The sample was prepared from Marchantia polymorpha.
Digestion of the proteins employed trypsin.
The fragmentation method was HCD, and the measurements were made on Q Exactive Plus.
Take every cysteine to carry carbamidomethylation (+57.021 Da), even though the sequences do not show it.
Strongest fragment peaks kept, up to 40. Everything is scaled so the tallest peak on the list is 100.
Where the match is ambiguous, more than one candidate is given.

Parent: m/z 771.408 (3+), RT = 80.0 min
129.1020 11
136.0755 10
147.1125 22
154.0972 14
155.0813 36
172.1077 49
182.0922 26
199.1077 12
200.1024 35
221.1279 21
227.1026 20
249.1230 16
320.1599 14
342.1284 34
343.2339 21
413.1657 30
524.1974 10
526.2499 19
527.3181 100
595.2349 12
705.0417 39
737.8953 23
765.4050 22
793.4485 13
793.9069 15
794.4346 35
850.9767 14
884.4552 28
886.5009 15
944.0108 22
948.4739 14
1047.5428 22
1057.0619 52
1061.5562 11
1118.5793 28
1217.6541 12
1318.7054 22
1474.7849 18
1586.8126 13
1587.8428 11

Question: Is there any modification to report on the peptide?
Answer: No.

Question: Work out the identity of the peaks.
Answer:
- y1-H2O+, 129.1020
- imm(Y), 136.0755
- y1+, 147.1125
- a2+, 172.1077
- b2-H2O+, 182.0922
- internal PE-CO, 199.1077
- b2+, 200.1024
- internal PE, 227.1026
- internal PED, 342.1284
- y3+, 343.2339
- internal APED, 413.1657
- b5-NH3+, 524.1974
- internal PEDAI, 526.2499
- y5+, 527.3181
- b6-NH3+, 595.2349
- y20+++, 705.0417
- y14++, 737.8953
- p-H2O+++, 765.4050
- y15++, 794.4346
- y16++, 850.9767
- b17-H2O++, 884.4552
- y17++, 886.5009
- y18++, 944.0108
- y9+, 1047.5428
- y20++, 1057.0619
- y10+, 1118.5793
- y11+, 1217.6541
- y12+, 1318.7054
- y14+, 1474.7849

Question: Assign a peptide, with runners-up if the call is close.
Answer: QAPEDAILGVTVAYNKDPSPVK
Confidence in the match: firm